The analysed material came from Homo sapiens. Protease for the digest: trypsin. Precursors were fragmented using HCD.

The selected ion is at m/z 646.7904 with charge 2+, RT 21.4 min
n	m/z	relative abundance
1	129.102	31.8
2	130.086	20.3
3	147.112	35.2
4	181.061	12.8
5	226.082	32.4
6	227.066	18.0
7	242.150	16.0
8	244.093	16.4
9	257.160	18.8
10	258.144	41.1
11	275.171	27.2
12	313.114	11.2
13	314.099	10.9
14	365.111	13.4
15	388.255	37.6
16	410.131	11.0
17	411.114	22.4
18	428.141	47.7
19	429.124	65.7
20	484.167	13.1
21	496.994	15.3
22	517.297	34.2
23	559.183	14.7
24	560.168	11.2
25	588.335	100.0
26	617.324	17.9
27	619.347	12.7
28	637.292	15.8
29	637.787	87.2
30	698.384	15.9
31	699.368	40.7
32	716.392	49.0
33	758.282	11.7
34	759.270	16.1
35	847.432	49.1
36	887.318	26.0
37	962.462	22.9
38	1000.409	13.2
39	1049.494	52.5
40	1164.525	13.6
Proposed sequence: QN(+0.98)SDMQAELQK, 99%
Mods: deamidation on N2 | Theoretical neutral mass: 1291.5714 Da | Mass error: -4.0 ppm | Matched intensity: 88% | Cleavages seen: 10 of 10 | Protein match: Calcium-binding and coiled-coil domain-containing protein 2 (CALCOCO2, Q13137) | Position in protein: 169-179 | Protein's organism: Homo sapiens | Stretches of unproven order: none
Labelled peaks:
- 588.34: y(5)
- 637.79: precursor-H2O^2
- 429.12: b(4)-NH3
- 1049.49: y(9)
- 847.43: y(7)
- 716.39: y(6)
- 428.14: b(4)-H2O
- 258.14: y(2)-NH3
- 699.37: y(6)-NH3
- 388.26: y(3)
- 147.11: y(1)
- 517.30: y(4)
- 226.08: b(2)-H2O
- 129.10: y(1)-H2O
- 275.17: y(2)
- 887.32: b(8)-H2O
- 962.46: y(8)
- 130.09: y(1)-NH3
- 257.16: y(2)-H2O
- 227.07: b(2)-NH3
- 244.09: b(2)
- 759.27: b(7)-NH3
- 242.15: LQ internal
- 698.38: y(6)-H2O
- 559.18: b(5)-H2O
- 1164.53: y(10)
- 1000.41: b(9)-H2O
- 758.28: b(7)-H2O
- 560.17: b(5)-NH3
- 313.11: b(3)-H2O
- 314.10: b(3)-NH3